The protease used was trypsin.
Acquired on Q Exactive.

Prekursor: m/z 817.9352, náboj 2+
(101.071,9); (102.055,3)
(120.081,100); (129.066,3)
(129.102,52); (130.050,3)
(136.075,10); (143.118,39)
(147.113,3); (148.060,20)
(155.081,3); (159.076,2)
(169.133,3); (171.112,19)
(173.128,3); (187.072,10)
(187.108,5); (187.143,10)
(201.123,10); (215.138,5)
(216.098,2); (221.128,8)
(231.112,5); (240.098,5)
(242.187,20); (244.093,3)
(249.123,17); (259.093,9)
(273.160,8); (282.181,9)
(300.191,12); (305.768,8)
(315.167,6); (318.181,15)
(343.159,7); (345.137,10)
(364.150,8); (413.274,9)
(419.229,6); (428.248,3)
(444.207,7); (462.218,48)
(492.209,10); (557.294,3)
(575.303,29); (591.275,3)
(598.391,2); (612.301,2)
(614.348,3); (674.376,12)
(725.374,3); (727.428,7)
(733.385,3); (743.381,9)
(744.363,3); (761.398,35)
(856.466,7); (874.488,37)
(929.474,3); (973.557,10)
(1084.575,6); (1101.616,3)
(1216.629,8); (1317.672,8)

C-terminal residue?
E (glutamate).

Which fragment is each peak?
120.081: immonium F, 462.218: y4, 143.118: a2, 874.488: y8, 761.398: y7, 575.303: y5, 148.060: y1, 242.187: int. LK, 171.112: b2, 249.123: int. FT, 318.181: b3, 674.376: y6, 300.191: int. VLS, 973.557: y9, 201.123: int. LS, 187.072: int. GE, 492.209: int. FTDQ, 345.137: int. TDQ, 259.093: y2-H2O, 413.274: int. LSVL, 101.071: immonium Q, 282.181: int. VLS-H2O, 1216.629: y11, 364.150: int. FTD, 221.128: int. FT-CO, 343.159: int. DQV, 444.207: y4-H2O, 315.167: int. KGE, 419.229: b4, 231.112: int. FT-H2O, 187.108: int. SV, 244.093: int. DQ, 102.055: immonium E, 428.248: int. QVLS, 130.050: y1-H2O, 557.294: y5-H2O, 1101.616: y10, 744.363: b7-NH3, 173.128: int. LS-CO, 216.098: int. DQ-CO, 159.076: int. GE-CO

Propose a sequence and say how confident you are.
GIFTDQVLSVLKGEE, 0.99

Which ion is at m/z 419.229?
The m/z 419.229 peak is b4, meaning the first 4 residues (GIFT), charge 1+.

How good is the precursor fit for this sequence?
The expected m/z is 817.9354, making the error -0.3 ppm.

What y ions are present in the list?
y1, y4, y5, y6, y7, y8, y9, y10 and y11.